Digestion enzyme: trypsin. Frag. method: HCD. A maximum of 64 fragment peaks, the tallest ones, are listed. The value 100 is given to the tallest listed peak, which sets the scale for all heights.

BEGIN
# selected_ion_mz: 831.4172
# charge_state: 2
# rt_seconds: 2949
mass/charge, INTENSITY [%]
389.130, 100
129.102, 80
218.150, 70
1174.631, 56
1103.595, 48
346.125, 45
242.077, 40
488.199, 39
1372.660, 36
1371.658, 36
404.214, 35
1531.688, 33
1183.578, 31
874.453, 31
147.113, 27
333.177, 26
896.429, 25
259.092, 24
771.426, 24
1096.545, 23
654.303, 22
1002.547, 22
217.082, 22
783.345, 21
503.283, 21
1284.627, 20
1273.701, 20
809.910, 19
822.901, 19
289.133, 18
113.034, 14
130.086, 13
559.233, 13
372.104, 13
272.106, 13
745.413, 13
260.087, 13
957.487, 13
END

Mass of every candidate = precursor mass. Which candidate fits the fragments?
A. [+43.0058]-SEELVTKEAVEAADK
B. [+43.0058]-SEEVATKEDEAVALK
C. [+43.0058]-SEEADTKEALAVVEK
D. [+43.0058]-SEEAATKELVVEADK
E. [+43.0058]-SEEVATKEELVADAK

The peptide is [+43.0058]-SEEVATKEELVADAK (E). Compare the matched b and y ions: 6 for A, 11 for B, 4 for C, 5 for D and 15 for E.

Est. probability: 99%
Fragment annotation: {"129.102": "y_1-H2O", "130.086": "y_1-NH3", "147.113": "y_1", "218.150": "y_2", "242.077": "b_2-H2O", "259.092": "EE internal", "260.087": "b_2", "333.177": "y_3", "389.130": "b_3", "404.214": "y_4", "488.199": "b_4", "503.283": "y_5", "559.233": "b_5", "745.413": "y_7", "822.901": "precursor-NH3++", "874.453": "y_8", "1002.547": "y_9", "1103.595": "y_10", "1174.631": "y_11", "1273.701": "y_12"}